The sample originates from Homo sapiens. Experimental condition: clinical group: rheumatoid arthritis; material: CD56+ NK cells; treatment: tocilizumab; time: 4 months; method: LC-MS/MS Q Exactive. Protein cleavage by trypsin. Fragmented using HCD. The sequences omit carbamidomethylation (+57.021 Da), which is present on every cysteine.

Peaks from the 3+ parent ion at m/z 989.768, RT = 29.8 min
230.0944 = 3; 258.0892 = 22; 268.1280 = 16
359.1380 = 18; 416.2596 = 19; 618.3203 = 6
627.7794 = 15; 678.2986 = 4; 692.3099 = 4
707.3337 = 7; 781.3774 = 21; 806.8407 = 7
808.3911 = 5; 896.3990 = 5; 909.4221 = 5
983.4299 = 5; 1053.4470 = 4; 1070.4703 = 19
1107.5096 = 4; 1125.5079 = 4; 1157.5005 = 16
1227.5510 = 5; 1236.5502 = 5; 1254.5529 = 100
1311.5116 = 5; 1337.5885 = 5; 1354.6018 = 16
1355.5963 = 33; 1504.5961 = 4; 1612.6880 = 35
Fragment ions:
y(3) +LQR: 416.26
y(5) +SD: 618.32
y(6) +Y: 781.38
y(7) +D: 896.40
y(8) +S: 983.43
y(9) +S: 1070.47
y(10) +S: 1157.50
y(11) +P: 1254.55
y(11)^2: 627.78
y(12) +T: 1355.60
y(12)^2: 678.30
y(14) +PC: 1612.69
y(14)^2: 806.84
b(7): 707.33
b(8) +T: 808.39
b(9) +T: 909.42
b(11) +SE: 1125.51
b(13) +TQ: 1354.60
y(9)-NH3: 1053.45
y(11)-H2O: 1236.55
b(11)-H2O: 1107.51
b(13)-NH3: 1337.59
int PC-CO: 230.09
int PC: 258.09
int PCT: 359.14
Candidates, best first: {"MKSSSSVTTSETQPCTPSSSDYSDLQR as its M+1 isotope": "high"}
Modified residues: only the fixed ones
Matched intensity: 92%
Neutral mass: 2966.282 Da (M+1 peak)